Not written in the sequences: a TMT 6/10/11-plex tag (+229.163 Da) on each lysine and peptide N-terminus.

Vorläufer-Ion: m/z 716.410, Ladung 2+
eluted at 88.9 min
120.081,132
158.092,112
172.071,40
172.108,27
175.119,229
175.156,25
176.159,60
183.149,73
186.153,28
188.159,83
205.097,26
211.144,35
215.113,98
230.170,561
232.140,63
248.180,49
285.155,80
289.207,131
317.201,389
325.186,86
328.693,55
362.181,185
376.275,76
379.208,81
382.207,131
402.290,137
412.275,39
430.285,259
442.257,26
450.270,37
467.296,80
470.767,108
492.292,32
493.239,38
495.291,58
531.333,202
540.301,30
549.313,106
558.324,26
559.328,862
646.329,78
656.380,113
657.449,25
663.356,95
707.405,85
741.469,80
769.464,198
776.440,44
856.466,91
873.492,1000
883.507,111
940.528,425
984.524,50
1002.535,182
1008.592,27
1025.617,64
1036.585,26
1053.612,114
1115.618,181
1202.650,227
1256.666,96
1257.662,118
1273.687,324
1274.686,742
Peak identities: 175.12 is y1, 232.14 is y2, 379.21 is y3, 492.29 is y4, 549.31 is y5, 663.36 is y6, 776.44 is y7, 873.49 is y8, 1002.54 is y9, 1115.62 is y10, 317.20 is b1, 430.29 is b2, 559.33 is b3, 656.38 is b4, 769.46 is b5, 883.51 is b6, 940.53 is b7, 1053.61 is b8, 158.09 is y1-NH3, 215.11 is y2-NH3, 362.18 is y3-NH3, 646.33 is y6-NH3, 856.47 is y8-NH3, 984.52 is y9-H2O, 412.28 is b2-H2O, 1036.59 is b8-NH3, 289.21 is a1, 402.29 is a2, 531.33 is a3, 741.47 is a5, 1025.62 is a8, 707.41 is p-H2O 2+, 172.07 is internal NG, 183.15 is internal PI-CO, 205.10 is internal FG, 211.14 is internal PI, 285.16 is internal ING, 325.19 is internal PIN, 382.21 is internal PING, 495.29 is internal PINGI, 120.08 is F immonium, 230.17 is tag ion
What it could be:
1. SLEPINGIFGR | 99%
Modifications: only the fixed ones; Elemental formula: C62[13C]4H107N16[15N]O18; Calculated mass: 1430.8085 Da; Explained intensity: 75%; Cleavages seen: 10 of 10; Organism: Drosophila melanogaster; Measured neutral mass: 1430.805 Da

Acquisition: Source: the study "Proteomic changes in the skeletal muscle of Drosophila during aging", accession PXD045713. Material from Drosophila melanogaster was analysed. Conditions of this sample: run type: fraction series; strain: w1118; material: thorax (skeletal muscle), male; mixed conditions: age 1 week and 8 weeks; fraction: 3. Proteins were subjected to digestion with trypsin. Fragmentation was carried out by HCD, with Orbitrap Fusion as the instrument.